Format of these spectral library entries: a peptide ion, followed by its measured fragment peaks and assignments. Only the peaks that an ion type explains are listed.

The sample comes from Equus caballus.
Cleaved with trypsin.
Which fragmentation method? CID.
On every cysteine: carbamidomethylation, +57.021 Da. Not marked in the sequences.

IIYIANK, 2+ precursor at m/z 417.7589
86.096 100 Imm-L/I
147.112 14 y1
185.129 9 int IA
199.180 77 a2
227.176 10 b2
261.159 3 y2
332.195 26 y3
390.237 6 b3
445.280 5 y4
608.334 39 y5
Confidence: fairly high

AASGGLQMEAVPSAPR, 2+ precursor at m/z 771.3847
86.096 20 Imm-L/I
101.070 25 Imm-Q
143.083 15 b2
175.118 9 y1
272.171 28 y2
299.171 9 int GLQ
429.244 9 a6
430.240 13 y4
457.237 19 b6
527.290 100 y5
585.295 12 b7
626.361 10 y6
697.400 13 y7
700.347 21 y14^2
716.333 18 b8
762.372 24 parent-18^2
762.870 39 parent-17^2
826.435 11 y8
916.409 12 b10
957.475 20 y9
1015.491 20 b11
1085.531 11 y10
1252.586 9 b14-18
Confidence: fairly high

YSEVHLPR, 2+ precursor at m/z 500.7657
70.065 13 Imm-P
72.082 9 Imm-V
86.096 13 Imm-L/I
110.071 63 Imm-H
112.088 40 Imm-R-17
136.077 100 Imm-Y
175.120 14 y1
223.106 74 a2
251.101 27 b2
251.152 11 int HL
261.663 54 y4^2
272.171 14 y2
311.194 22 y5^2
362.135 57 b3-18
380.145 17 b3
385.257 28 y3
491.750 13 parent-18^2
522.314 49 y4
616.273 10 b5
621.380 21 y5
750.416 16 y6
Confidence: high

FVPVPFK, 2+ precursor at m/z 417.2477
70.065 16 Imm-P
72.082 8 Imm-V
120.080 13 Imm-F
169.131 2 int VP-28
197.127 12 int VP
219.149 100 a2
247.144 69 b2
294.180 44 y2
391.232 35 y3
490.294 4 y4
587.353 75 y5
Confidence: fairly high